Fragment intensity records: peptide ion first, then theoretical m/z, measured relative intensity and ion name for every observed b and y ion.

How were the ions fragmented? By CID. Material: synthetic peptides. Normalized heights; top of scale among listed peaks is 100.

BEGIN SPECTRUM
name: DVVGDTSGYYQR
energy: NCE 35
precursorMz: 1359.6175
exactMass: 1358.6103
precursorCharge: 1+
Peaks
466.241=1 (y3)
486.219=1 (b5)
587.267=1 (b6)
629.304=2 (y4)
674.299=1 (b7)
686.326=4 (y5)
731.321=1 (b8)
773.358=4 (y6)
874.405=100 (y7)
894.384=1 (b9)
989.432=3 (y8)
1046.454=3 (y9)
1057.447=1 (b10)
1145.522=2 (y10)
1244.591=81 (y11)
END SPECTRUM

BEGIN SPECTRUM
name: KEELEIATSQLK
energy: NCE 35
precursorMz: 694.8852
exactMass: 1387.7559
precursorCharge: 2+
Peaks
258.145=10 (b2)
260.197=6 (y2)
324.190=1 (y6(2+))
380.732=2 (y7(2+))
387.187=10 (b3)
388.255=5 (y3)
407.221=2 (b7(2+))
445.253=1 (y8(2+))
457.745=2 (b8(2+))
475.287=25 (y4)
500.271=16 (b4)
501.261=9 (b9(2+))
565.290=6 (b10(2+))
566.316=3 (y10(2+))
576.335=48 (y5)
621.832=8 (b11(2+))
629.314=35 (b5)
647.372=86 (y6)
742.398=44 (b6)
760.456=74 (y7)
813.435=30 (b7)
889.499=68 (y8)
914.483=20 (b8)
1001.515=11 (b9)
1002.583=56 (y9)
1129.573=27 (b10)
1131.626=74 (y10)
1242.658=42 (b11)
1260.668=100 (y11)
END SPECTRUM

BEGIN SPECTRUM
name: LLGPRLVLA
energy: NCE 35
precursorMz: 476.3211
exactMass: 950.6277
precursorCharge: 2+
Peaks
203.139=19 (y2)
227.175=22 (b2)
269.179=1 (b5(2+))
284.197=3 (b3)
286.200=1 (y5(2+))
302.207=1 (y3)
334.726=1 (y6(2+))
363.237=8 (y7(2+))
375.255=20 (b7(2+))
381.250=1 (b4)
415.292=1 (y4)
419.779=4 (y8(2+))
431.797=100 (b8(2+))
537.351=1 (b5)
571.393=1 (y5)
650.435=4 (b6)
668.445=5 (y6)
725.467=68 (y7)
749.503=55 (b7)
838.551=2 (y8)
862.587=10 (b8)
END SPECTRUM

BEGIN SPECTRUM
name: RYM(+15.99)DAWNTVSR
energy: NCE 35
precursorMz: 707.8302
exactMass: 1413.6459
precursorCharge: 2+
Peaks
262.151=1 (y2)
320.172=1 (b2)
327.139=1 (b5(2+))
361.219=2 (y3)
417.217=1 (y7(2+))
420.179=1 (b6(2+))
462.267=2 (y4)
467.207=2 (b3)
477.200=1 (b7(2+))
527.724=2 (b8(2+))
548.248=1 (y9(2+))
576.310=2 (y5)
577.258=1 (b9(2+))
582.234=49 (b4)
620.774=1 (b10(2+))
629.780=1 (y10(2+))
653.271=6 (b5)
762.389=3 (y6)
833.426=100 (y7)
839.350=4 (b6)
948.453=4 (y8)
953.393=4 (b7)
1054.441=2 (b8)
1095.489=1 (y9)
1153.510=4 (b9)
1240.542=5 (b10)
1258.552=4 (y10)
END SPECTRUM

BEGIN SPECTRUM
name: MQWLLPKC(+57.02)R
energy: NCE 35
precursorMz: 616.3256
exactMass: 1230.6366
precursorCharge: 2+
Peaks
175.119=1 (y1)
260.106=14 (b2)
280.652=1 (y4(2+))
335.150=2 (y2)
337.194=2 (y5(2+))
393.736=1 (y6(2+))
446.186=21 (b3)
449.254=1 (b7(2+))
463.245=2 (y3)
486.776=35 (y7(2+))
529.270=1 (b8(2+))
550.805=9 (y8(2+))
559.270=18 (b4)
560.297=100 (y4)
672.354=14 (b5)
673.381=46 (y5)
769.407=1 (b6)
786.465=29 (y6)
897.502=1 (b7)
972.545=41 (y7)
1057.532=3 (b8)
1100.603=1 (y8)
END SPECTRUM